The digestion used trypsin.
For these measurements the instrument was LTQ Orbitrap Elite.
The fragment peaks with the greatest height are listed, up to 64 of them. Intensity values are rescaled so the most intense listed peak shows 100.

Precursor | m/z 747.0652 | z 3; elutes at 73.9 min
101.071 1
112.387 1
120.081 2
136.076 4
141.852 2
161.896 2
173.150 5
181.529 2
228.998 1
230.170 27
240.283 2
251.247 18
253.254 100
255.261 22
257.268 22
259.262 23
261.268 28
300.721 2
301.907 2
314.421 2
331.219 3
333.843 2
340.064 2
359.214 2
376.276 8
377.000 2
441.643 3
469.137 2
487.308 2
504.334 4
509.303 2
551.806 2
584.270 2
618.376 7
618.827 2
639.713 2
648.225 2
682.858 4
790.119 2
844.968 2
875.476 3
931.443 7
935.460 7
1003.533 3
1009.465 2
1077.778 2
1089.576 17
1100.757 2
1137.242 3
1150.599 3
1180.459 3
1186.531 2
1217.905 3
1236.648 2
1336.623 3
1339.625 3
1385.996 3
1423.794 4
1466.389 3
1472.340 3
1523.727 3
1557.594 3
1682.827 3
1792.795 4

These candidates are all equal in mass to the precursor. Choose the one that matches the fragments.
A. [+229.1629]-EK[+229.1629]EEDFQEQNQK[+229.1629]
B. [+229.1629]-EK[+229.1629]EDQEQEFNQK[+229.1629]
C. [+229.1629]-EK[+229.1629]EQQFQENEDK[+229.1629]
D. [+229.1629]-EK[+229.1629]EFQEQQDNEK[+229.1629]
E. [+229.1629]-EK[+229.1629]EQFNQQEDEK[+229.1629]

A - [+229.1629]-EK[+229.1629]EEDFQEQNQK[+229.1629]. Match counts for b and y ions: 12 for A, 5 for B, 3 for C, 3 for D and 3 for E.

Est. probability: 99%
Fragment ions: y1 = 376.276, y2 = 504.334, y3 = 618.376, y5 = 875.476, y6 = 1003.533, y7 = 1150.599, y10 = 1523.727, b1 = 359.214, b5 = 1089.576, b6 = 1236.648, b6^2 = 618.827, b7^2 = 682.858, y2-17 = 487.308, a1 = 331.219, Q immonium = 101.071, F immonium = 120.081, cleaved tag = 230.170